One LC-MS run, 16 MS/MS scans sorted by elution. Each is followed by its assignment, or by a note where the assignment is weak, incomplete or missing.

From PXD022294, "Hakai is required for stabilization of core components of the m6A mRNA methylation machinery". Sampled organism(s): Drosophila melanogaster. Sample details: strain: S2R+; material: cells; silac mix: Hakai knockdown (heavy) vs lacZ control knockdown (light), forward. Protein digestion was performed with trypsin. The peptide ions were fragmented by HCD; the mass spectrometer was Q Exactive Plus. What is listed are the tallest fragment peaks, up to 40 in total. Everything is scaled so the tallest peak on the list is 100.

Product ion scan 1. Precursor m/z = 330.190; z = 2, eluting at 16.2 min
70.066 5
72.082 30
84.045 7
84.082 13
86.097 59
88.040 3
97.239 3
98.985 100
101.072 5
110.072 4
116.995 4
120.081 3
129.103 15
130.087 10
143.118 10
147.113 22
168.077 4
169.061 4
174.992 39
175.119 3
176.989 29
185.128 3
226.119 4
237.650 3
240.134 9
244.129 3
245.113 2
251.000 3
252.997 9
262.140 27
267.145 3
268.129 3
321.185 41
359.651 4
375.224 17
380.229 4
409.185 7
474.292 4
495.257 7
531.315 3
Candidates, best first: unidentified

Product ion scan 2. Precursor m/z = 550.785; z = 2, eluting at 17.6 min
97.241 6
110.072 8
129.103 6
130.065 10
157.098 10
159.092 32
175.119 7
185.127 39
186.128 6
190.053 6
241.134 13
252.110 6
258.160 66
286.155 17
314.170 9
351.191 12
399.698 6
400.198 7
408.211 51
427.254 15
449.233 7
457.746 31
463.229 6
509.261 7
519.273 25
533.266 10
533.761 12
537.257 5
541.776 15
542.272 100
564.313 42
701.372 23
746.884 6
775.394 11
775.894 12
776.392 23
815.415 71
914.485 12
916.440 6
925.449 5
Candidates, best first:
1) WVNHHLER[Label:13C(6)15N(4)] (99%)
Modified residues: a heavy SILAC label on R8
Molecular formula: C43[13C]6H71N13[15N]4O12
Labelled peaks: 185.127 y1 +R[Label:13C(6)15N(4)], 314.170 y2 +E, 427.254 y3 +L, 564.313 y4 +H, 701.372 y5 +H, 351.191 y5++, 815.415 y6 +N, 408.211 y6++, 914.485 y7 +V, 457.746 y7++, 286.155 b2 +WV, 400.198 b3 +N, 537.257 b4 +H, 916.440 b7 +HLE, 399.698 y6-NH3++, 449.233 y7-NH3++, 258.160 a2, 509.261 a4, 541.776 precursor-H2O++, 542.272 precursor-NH3++, 252.110 NH internal, 110.072 immonium H, 159.092 immonium W

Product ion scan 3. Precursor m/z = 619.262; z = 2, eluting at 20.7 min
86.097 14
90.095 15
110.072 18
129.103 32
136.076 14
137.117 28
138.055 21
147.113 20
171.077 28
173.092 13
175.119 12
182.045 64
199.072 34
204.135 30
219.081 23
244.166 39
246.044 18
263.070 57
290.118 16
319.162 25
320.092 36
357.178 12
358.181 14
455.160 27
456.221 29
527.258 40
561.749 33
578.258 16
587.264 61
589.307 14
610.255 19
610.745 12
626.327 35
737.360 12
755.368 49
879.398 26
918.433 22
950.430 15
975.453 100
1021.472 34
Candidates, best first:
1) DM[Oxidation]GYEVAHN[Deamidated]GK (99%)
Modified residues: oxidation on M2 and deamidation on N9
Molecular formula: C51H76N14O20S
Species: Drosophila melanogaster
Labelled peaks: 147.113 y1 +K, 204.135 y2 +G, 319.162 y3 +N[Deamidated], 456.221 y4 +H, 527.258 y5 +A, 626.327 y6 +V, 755.368 y7 +E, 918.433 y8 +Y, 975.453 y9 +G, 561.749 y10++ +M[Oxidation], 263.070 b2 +DM[Oxidation], 320.092 b3 +G, 129.103 y1-H2O, 737.360 y7-H2O, 199.072 b2-CH4SO, 587.264 precursor-CH4SO++, 610.255 precursor-H2O++, 610.745 precursor-NH3++, 110.072 immonium H, 136.076 immonium Y

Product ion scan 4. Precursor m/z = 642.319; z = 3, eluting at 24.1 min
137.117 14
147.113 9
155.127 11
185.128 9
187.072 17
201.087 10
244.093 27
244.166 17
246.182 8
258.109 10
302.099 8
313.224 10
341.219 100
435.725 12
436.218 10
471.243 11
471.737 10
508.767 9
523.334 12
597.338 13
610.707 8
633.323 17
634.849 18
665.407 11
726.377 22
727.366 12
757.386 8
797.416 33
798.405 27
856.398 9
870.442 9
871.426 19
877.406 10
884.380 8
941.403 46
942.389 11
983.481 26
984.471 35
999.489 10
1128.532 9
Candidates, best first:
1) KALTNNN[Deamidated]NAGEAEQQPPK (35%)
2) KALTNN[Deamidated]NNAGEAEQQPPK (30%)
3) KALTN[Deamidated]NNNAGEAEQQPPK (30%)
These differ only in where the modification sits.
Species: Drosophila melanogaster
Labelled peaks for the leading candidate: 147.113 y1 +K, 244.166 y2 +P, 341.219 y3 +P, 597.338 y5 +QQ, 726.377 y6 +E, 797.416 y7 +A, 983.481 y9 +GE, 313.224 b3 +KAL, 757.386 b7, 871.426 b8 +N, 436.218 b8++, 471.737 b9++ +A, 999.489 b10 +G, 1128.532 b11 +E, 185.128 AL internal, 187.072 GE internal, 201.087 EA internal, 258.109 EQ internal

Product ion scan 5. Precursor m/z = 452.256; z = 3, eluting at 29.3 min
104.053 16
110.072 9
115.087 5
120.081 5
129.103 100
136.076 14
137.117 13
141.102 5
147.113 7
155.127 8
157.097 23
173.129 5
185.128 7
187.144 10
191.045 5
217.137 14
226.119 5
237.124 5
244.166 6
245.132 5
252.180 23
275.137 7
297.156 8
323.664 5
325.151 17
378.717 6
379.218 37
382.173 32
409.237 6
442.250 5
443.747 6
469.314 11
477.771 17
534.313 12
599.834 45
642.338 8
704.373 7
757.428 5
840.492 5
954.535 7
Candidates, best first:
1) GVMINK[Label:13C(6)15N(2)]DVTHPK[Label:13C(6)15N(2)] (99%)
Modified residues: a heavy SILAC label on K6 and a heavy SILAC label on K12
Molecular formula: C46[13C]12H99N13[15N]4O17S
Species: Drosophila melanogaster
Labelled peaks: 155.127 y1 +K[Label:13C(6)15N(2)], 252.180 y2 +P, 840.492 y7, 954.535 y8 +N, 477.771 y8++, 534.313 y9++ +I, 599.834 y10++ +M, 157.097 b2 +GV, 137.117 y1-H2O, 129.103 a2, 217.137 MI-CO internal, 245.132 MI internal, 104.053 immonium M, 110.072 immonium H

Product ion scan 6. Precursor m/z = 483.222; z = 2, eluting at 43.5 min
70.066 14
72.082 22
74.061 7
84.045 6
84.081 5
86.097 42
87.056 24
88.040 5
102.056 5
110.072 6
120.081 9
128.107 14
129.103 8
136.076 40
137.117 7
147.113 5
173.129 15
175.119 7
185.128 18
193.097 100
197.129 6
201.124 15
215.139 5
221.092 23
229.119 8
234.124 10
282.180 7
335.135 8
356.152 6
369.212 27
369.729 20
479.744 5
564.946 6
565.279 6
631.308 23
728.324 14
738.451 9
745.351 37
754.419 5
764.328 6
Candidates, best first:
1) GYNFDSPR[Label:13C(6)15N(4)] (99%)
Modified residues: a heavy SILAC label on R8
Molecular formula: C36[13C]6H58N8[15N]4O14
Species: Drosophila melanogaster
Labelled peaks: 185.128 y1 +R[Label:13C(6)15N(4)], 282.180 y2 +P, 369.212 y3 +S, 631.308 y5 +FD, 745.351 y6 +N, 221.092 b2 +GY, 335.135 b3 +N, 728.324 y6-NH3, 193.097 a2, 70.066 immonium P, 87.056 immonium N, 88.040 immonium D, 120.081 immonium F, 136.076 immonium Y

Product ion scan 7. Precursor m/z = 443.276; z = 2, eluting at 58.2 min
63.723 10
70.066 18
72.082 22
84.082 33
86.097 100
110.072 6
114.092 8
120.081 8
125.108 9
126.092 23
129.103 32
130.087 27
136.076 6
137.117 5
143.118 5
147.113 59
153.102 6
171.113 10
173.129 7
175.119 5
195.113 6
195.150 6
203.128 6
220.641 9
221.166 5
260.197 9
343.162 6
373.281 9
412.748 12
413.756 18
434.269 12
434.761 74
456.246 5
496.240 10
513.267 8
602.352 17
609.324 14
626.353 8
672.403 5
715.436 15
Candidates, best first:
1) [Acetyl]-KLNDLIK (90%)
Modified residues: acetylation on the N-terminus
Molecular formula: C40H72N10O12
Species: Drosophila melanogaster
Labelled peaks: 147.113 y1 +K, 260.197 y2 +I, 373.281 y3 +L, 602.352 y5 +ND, 715.436 y6 +L, 171.113 b1 +[Acetyl]-K, 513.267 b4 +LND, 626.353 b5 +L, 129.103 y1-H2O, 130.087 y1-NH3, 496.240 b4-NH3, 609.324 b5-NH3, 143.118 a1, 434.269 precursor-H2O++, 434.761 precursor-NH3++, 343.162 LND internal, 456.246 LNDL internal, 84.082 immonium K-NH3, 86.097 immonium L/I

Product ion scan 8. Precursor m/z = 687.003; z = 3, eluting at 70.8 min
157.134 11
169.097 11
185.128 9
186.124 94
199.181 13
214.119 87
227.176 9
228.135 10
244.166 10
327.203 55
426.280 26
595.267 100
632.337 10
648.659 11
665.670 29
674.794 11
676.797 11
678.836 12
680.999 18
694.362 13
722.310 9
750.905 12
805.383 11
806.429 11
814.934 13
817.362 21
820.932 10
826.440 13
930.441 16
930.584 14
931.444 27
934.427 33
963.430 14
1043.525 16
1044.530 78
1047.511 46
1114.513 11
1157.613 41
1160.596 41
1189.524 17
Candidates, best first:
1) DSDTHR[Label:13C(6)15N(4)]PM[Oxidation]PGIDIGDIGTK[Label:13C(6)15N(2)] (80%)
Labelled peaks: 426.280 y4, 826.440 y8, 820.932 y15++, 648.659 y18+++ +SDT, 722.310 b6, 674.794 b12++, 817.362 b15++ +IGD, 665.670 precursor-CH4SO+++, 680.999 precursor-H2O+++

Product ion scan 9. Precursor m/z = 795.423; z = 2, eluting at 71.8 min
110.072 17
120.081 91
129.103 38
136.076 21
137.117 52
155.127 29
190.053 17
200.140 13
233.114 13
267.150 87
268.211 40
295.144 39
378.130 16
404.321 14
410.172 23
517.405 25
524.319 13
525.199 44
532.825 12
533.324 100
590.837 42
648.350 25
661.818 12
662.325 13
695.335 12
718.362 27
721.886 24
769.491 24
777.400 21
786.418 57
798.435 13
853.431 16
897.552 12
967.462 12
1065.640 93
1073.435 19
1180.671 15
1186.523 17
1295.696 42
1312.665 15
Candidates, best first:
1) FFDDPAQHDLK[Label:13C(6)15N(2)]LK[Label:13C(6)15N(2)] (99%)
Modified residues: a heavy SILAC label on K11 and a heavy SILAC label on K13
Molecular formula: C61[13C]12H108N14[15N]4O21
Species: Drosophila melanogaster
Labelled peaks: 155.127 y1 +K[Label:13C(6)15N(2)], 268.211 y2 +L, 404.321 y3 +K[Label:13C(6)15N(2)], 517.405 y4 +L, 769.491 y6 +HD, 897.552 y7 +Q, 1065.640 y9 +PA, 533.324 y9++, 1180.671 y10 +D, 590.837 y10++, 1295.696 y11 +D, 648.350 y11++, 721.886 y12++ +F, 295.144 b2 +FF, 410.172 b3 +D, 525.199 b4 +D, 1073.435 b9, 1186.523 b10 +L, 661.818 b11++ +K[Label:13C(6)15N(2)], 718.362 b12++ +L, 137.117 y1-H2O, 524.319 y9-H2O++, 267.150 a2, 786.418 precursor-H2O++, 378.130 FDD internal, 662.325 PAQHDL internal, 110.072 immonium H, 120.081 immonium F

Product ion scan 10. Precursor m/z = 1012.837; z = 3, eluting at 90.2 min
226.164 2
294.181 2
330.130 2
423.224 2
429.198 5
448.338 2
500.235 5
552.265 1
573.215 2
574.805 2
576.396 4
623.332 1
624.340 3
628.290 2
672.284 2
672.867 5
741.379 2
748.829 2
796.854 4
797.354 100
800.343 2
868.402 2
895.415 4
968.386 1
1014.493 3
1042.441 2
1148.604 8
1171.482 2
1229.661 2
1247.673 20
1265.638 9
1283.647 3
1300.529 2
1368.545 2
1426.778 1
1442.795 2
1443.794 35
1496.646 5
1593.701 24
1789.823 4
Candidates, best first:
1) K[Label:13C(6)15N(2)]VIVQPDSSADVPVPPVEEGDEDAEAEAK[Label:13C(6)15N(2)] (90%)
Modified residues: a heavy SILAC label on K1 and a heavy SILAC label on K29
Molecular formula: C117[13C]12H206N28[15N]4O51
Species: Drosophila melanogaster
Labelled peaks: 226.164 y2 +AK[Label:13C(6)15N(2)], 1042.441 y10, 1171.482 y11 +E, 1300.529 y12 +E, 1496.646 y14 +PV, 748.829 y14++, 1593.701 y15 +P, 797.354 y15++, 1789.823 y17 +PV, 895.415 y17++, 448.338 b4, 576.396 b5 +Q, 1148.604 b11, 574.805 b11++, 1247.673 b12 +V, 624.340 b12++, 672.867 b13++ +P, 1443.794 b14 +V, 968.386 y9-NH3, 1229.661 b12-H2O, 1426.778 b14-NH3, 294.181 PVP internal, 330.130 EAE internal, 423.224 PPVE internal, 552.265 PPVEE internal, 573.215 PDSSAD internal

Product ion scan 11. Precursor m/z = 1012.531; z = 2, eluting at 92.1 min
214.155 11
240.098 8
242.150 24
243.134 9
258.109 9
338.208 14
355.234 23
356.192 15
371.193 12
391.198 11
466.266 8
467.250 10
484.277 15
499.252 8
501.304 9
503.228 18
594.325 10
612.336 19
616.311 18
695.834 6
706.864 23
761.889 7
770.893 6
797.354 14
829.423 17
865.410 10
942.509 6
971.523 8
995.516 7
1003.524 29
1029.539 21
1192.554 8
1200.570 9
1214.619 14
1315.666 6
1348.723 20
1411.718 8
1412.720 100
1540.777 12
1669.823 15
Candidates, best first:
1) QLIEQPTGQSINVIM[Oxidation]GGGR[Label:13C(6)15N(4)] (99%)
Modified residues: oxidation on M15 and a heavy SILAC label on R19
Molecular formula: C78[13C]6H144N22[15N]4O29S
Labelled peaks: 356.192 y4, 503.228 y5 +M[Oxidation], 616.311 y6 +I, 829.423 y8 +NV, 942.509 y9 +I, 1029.539 y10 +S, 1214.619 y12 +GQ, 1315.666 y13 +T, 1412.720 y14 +P, 706.864 y14++, 1540.777 y15 +Q, 770.893 y15++, 1669.823 y16 +E, 242.150 b2 +QL, 355.234 b3 +I, 484.277 b4 +E, 612.336 b5 +Q, 995.516 b9, 1348.723 y14-CH4SO, 761.889 y15-H2O++, 338.208 b3-NH3, 466.266 b4-H2O, 467.250 b4-NH3, 594.325 b5-H2O, 214.155 a2, 1003.524 precursor-H2O++, 240.098 EQ-H2O internal, 243.134 IE internal, 258.109 EQ internal, 371.193 IEQ internal

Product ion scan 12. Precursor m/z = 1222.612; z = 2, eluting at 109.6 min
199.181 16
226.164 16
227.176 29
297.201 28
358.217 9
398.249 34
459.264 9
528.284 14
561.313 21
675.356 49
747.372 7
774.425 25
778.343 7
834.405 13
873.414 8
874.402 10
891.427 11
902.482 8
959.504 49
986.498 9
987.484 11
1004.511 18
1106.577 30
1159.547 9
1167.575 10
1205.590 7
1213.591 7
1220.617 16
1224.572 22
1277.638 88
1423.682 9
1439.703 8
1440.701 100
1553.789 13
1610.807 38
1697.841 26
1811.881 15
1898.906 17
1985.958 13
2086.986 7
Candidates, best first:
1) IIMTSSNSGIYGNFGQVNYTAAK[Label:13C(6)15N(2)] (99%)
Modified residues: a heavy SILAC label on K23
Molecular formula: C101[13C]6H166N26[15N]2O35S
Species: Drosophila melanogaster
Labelled peaks: 226.164 y2 +AK[Label:13C(6)15N(2)], 297.201 y3 +A, 398.249 y4 +T, 561.313 y5 +Y, 675.356 y6 +N, 774.425 y7 +V, 902.482 y8 +Q, 959.504 y9 +G, 1106.577 y10 +F, 1220.617 y11 +N, 1277.638 y12 +G, 1440.701 y13 +Y, 1553.789 y14 +I, 1610.807 y15 +G, 1697.841 y16 +S, 1811.881 y17 +N, 1898.906 y18 +S, 1985.958 y19 +S, 2086.986 y20 +T, 227.176 b2 +II, 358.217 b3 +M, 459.264 b4 +T, 747.372 b7 +SSN, 834.405 b8 +S, 891.427 b9 +G, 1004.511 b10 +I, 1167.575 b11 +Y, 1423.682 y13-NH3, 528.284 b5-H2O, 873.414 b9-H2O, 874.402 b9-NH3, 986.498 b10-H2O, 987.484 b10-NH3, 199.181 a2, 1213.591 precursor-H2O++

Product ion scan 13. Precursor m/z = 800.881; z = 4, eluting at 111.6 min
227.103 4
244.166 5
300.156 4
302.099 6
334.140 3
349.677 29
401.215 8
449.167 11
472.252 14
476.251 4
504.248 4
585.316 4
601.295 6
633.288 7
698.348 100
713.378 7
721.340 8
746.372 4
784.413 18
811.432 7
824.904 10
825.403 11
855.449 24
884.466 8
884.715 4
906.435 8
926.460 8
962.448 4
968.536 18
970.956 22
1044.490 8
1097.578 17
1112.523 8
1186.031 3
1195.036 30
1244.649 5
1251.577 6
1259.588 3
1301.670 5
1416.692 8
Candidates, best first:
1) WLKENNVTKDDGTFYEFGEDIPEAPER picked at isotope +1 (90%)
Modified residues: none
Molecular formula: C143H207N35O49
Species: Drosophila melanogaster
Labelled peaks: 401.215 y3 +PER, 472.252 y4 +A, 601.295 y5 +E, 698.348 y6 +P, 349.677 y6++, 811.432 y7 +I, 926.460 y8 +D, 1112.523 y10 +GE, 1259.588 y11 +F, 884.466 b7, 824.904 b14++, 906.435 b15++ +Y, 970.956 b16++ +E, 1044.490 b17++ +F, 1195.036 b20++ +GED, 1251.577 b21++ +I, 962.448 b16-NH3++, 1186.031 b20-H2O++, 227.103 PE internal, 302.099 GED internal, 334.140 EFG internal, 449.167 FGED internal, 825.403 b14++ 13C

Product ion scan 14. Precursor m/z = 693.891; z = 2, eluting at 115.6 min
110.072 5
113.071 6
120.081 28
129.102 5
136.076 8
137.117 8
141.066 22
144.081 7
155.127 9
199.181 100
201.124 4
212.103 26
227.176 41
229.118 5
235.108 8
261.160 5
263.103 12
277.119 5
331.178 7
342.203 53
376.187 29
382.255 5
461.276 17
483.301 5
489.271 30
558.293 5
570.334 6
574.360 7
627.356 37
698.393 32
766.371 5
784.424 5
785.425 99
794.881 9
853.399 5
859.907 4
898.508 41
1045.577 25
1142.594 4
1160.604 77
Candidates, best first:
1) LIDFLSAGSTNLK[Label:13C(6)15N(2)] (99%)
Modified residues: a heavy SILAC label on K13
Molecular formula: C56[13C]6H103N13[15N]2O20
Labelled peaks: 155.127 y1 +K[Label:13C(6)15N(2)], 382.255 y3 +NL, 483.301 y4 +T, 570.334 y5 +S, 627.356 y6 +G, 698.393 y7 +A, 785.425 y8 +S, 898.508 y9 +L, 1045.577 y10 +F, 1160.604 y11 +D, 227.176 b2 +LI, 342.203 b3 +D, 489.271 b4 +F, 137.117 y1-H2O, 1142.594 y11-H2O, 199.181 a2, 461.276 a4, 201.124 LS internal, 229.118 ID internal, 235.108 DF-CO internal, 261.160 FL internal, 263.103 DF internal, 376.187 IDF internal, 120.081 immonium F

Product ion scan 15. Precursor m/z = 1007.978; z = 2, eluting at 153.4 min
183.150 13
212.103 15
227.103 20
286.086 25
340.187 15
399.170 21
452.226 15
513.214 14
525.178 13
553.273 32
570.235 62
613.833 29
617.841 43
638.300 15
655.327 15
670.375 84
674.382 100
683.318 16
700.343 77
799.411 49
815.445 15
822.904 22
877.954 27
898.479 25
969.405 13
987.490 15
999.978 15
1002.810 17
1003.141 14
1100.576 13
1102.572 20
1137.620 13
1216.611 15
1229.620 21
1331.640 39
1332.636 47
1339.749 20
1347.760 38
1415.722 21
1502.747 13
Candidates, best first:
1) C[Nethylmaleimide]GLNGIDNGFVVFTNYR picked at isotope +1 (98%)
Modified residues: N-ethylmaleimide on C1
Molecular formula: C90H132N24O27S
Labelled peaks: 452.226 y3 +NYR, 553.273 y4 +T, 700.343 y5 +F, 799.411 y6 +V, 898.479 y7 +V, 1102.572 y9 +GF, 1216.611 y10 +N, 1331.640 y11 +D, 286.086 b2 +C[Nethylmaleimide]G, 399.170 b3 +L, 513.214 b4 +N, 570.235 b5 +G, 683.318 b6 +I, 969.405 b9 +DNG, 655.327 a6, 1332.636 y11 13C

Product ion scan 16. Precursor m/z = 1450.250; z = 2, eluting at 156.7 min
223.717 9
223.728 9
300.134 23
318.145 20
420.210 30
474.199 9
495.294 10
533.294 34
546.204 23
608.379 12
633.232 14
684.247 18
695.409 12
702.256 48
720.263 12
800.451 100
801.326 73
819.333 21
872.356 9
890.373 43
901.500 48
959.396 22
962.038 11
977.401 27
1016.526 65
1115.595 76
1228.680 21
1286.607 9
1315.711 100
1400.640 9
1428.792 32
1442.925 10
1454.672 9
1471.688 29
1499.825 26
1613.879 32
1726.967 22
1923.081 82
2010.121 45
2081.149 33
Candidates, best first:
1) [Acetyl]-FQC[Nethylmaleimide]SSVASPVLNAISIVDTPGILSGEK (90%)
Modified residues: acetylation on the N-terminus and N-ethylmaleimide on C3
Molecular formula: C128H207N31O43S
Species: Drosophila melanogaster
Labelled peaks: 420.210 y4, 533.294 y5 +L, 800.451 y8 +PGI, 901.500 y9 +T, 1016.526 y10 +D, 1115.595 y11 +V, 1228.680 y12 +I, 1315.711 y13 +S, 1428.792 y14 +I, 1499.825 y15 +A, 1613.879 y16 +N, 1726.967 y17 +L, 1923.081 y19 +PV, 962.038 y19++, 2010.121 y20 +S, 2081.149 y21 +A, 318.145 b2 +[Acetyl]-FQ, 546.204 b3 +C[Nethylmaleimide], 633.232 b4 +S, 720.263 b5 +S, 819.333 b6 +V, 890.373 b7 +A, 977.401 b8 +S, 1286.607 b11 +PVL, 1400.640 b12 +N, 1471.688 b13 +A, 300.134 b2-H2O, 702.256 b5-H2O, 801.326 b6-H2O, 872.356 b7-H2O, 959.396 b8-H2O, 1454.672 b13-NH3, 495.294 PVLNA internal, 608.379 PVLNAI internal